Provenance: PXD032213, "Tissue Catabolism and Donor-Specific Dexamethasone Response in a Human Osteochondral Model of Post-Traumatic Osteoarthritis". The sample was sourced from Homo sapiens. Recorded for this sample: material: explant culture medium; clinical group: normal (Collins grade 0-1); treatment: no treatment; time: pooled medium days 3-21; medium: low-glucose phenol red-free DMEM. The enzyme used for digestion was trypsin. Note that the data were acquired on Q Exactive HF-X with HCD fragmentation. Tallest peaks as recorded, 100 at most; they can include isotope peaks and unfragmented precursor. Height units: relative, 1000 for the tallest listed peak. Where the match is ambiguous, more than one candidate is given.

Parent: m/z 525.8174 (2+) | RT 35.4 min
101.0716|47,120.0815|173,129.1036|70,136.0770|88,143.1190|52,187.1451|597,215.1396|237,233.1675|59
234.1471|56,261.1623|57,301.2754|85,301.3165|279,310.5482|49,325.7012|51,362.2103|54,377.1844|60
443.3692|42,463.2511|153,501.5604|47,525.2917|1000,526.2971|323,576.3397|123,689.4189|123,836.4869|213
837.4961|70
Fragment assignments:
234.1471 → y2
463.2511 → y5
576.3397 → y6
689.4189 → y7
836.4869 → y8
215.1396 → b2
362.2103 → b3
129.1036 → y1-H2O
187.1451 → a2
233.1675 → int(LF-CO)
261.1623 → int(LF)
120.0815 → immonium F
837.4961 → y8 isotope
What it could be:
  TLFLLGTASK | 0.99
Mods: none; Formula: C49H83N11O14; Theoretical neutral mass: 1049.6121 Da; Precursor mass error: +7.8 ppm; Share of listed intensity explained: 48%; Protein match: UDP-GlcNAc:betaGal beta-1,3-N-acetylglucosaminyltransferase 7 (B3GNT7, Q8NFL0); Position in protein: 173-182; Measured neutral mass: 1049.620 Da; Residues whose order the peaks leave open: T1-L2, G6-A8, S9-K10